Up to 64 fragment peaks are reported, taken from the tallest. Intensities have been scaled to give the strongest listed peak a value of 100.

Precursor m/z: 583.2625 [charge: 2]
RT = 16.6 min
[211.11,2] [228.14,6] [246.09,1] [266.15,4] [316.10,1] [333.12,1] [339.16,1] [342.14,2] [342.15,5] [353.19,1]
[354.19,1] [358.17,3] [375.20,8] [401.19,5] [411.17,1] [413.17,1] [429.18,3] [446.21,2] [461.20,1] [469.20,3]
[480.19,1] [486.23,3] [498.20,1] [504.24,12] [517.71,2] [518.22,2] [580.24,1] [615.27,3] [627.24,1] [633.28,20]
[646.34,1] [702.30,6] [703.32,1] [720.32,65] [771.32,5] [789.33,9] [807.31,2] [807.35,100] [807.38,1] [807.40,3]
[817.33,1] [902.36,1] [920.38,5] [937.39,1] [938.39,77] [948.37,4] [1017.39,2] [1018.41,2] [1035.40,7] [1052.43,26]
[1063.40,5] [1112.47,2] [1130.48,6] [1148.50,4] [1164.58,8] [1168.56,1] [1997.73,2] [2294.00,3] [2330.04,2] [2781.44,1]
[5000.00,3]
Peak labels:
  807.35 y7
  938.39 y8
  720.32 y6
  1052.43 y9
  633.28 y5
  504.24 y4
  789.33 y7-H2O
  375.20 y3
  1035.40 y9-NH3
  228.14 b2
  342.15 b3-NH3
  920.38 y8-H2O
  429.18 b4-NH3
  358.17 y3-NH3
  615.27 y5-H2O
  486.23 y4-H2O
  446.21 b4
  211.11 b2-NH3
  518.22 y9-H2O²⁺+i
  517.71 y9-H2O²⁺
  333.12 NMS internal
  246.09 NM internal
Shortlist:
- LNMSSEEAER 99%
Mods: none
Elemental formula: C45H76N14O20S
Precursor mass error: +2.0 ppm
Intensity explained: 79%
Backbone bonds with an ion: 7 of 9
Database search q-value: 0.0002

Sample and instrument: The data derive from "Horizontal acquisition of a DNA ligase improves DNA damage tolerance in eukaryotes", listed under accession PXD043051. Species sampled: Adineta vaga. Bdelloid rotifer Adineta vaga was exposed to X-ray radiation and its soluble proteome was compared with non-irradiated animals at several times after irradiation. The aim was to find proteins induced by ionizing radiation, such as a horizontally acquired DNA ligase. Conditions of this sample: material: whole animal soluble protein extract. Proteolysis: trypsin. Run on timsTOF Pro.